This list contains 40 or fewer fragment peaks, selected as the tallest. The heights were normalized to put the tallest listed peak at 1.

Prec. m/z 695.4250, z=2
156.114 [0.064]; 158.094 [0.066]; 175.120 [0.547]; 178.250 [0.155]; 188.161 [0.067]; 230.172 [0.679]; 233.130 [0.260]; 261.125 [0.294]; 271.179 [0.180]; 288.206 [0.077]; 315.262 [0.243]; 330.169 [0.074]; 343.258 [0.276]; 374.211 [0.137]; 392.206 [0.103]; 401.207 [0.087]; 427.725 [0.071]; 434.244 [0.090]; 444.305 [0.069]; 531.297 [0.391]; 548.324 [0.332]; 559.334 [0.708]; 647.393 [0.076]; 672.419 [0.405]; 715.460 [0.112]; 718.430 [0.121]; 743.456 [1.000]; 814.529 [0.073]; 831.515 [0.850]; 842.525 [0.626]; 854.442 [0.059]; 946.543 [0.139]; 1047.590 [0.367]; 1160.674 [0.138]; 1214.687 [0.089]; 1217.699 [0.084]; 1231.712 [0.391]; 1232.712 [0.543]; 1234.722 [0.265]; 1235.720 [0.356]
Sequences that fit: {"(+229.16)-LTDLAVPYLR": "99%"}
PTMs: a TMT 6/10/11-plex tag on the N-terminus; Elemental formula: C62[13C]4H109N14[15N]O17; Monoisotopic mass: 1388.8230 Da; Mass error: +8.9 ppm; Share of listed intensity explained: 78%; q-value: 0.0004; Protein: Glutamate--tRNA ligase (gltX, Q250Q8); Location: 332-341
Fragment assignments:
y1-NH3: 158.094
y1: 175.120
tag ion: 230.172
int. PY-CO: 233.130
int. PY: 261.125
y2-NH3: 271.179
y2: 288.206
a1: 315.262
int. TDL: 330.169
b1: 343.258
int. PYL: 374.211
int. TDLA: 401.207
y3-NH3: 434.244
b2: 444.305
y4-NH3: 531.297
y4: 548.324
b3: 559.334
y5: 647.393
b4: 672.419
a5: 715.460
y6: 718.430
b5: 743.456
a6: 814.529
y7: 831.515
b6: 842.525
y8: 946.543
y9: 1047.590

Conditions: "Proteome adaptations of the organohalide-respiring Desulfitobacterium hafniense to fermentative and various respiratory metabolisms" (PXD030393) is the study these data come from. Material from Desulfitobacterium hafniense DCB-2 was analysed. Sample details: strain: DCB-2; material: cells; extract: OFF-Gel peptide fraction; fraction: 04. Enzymatic digestion was performed using trypsin. Tandem mass spectra were obtained on Orbitrap Fusion Lumos by means of HCD fragmentation.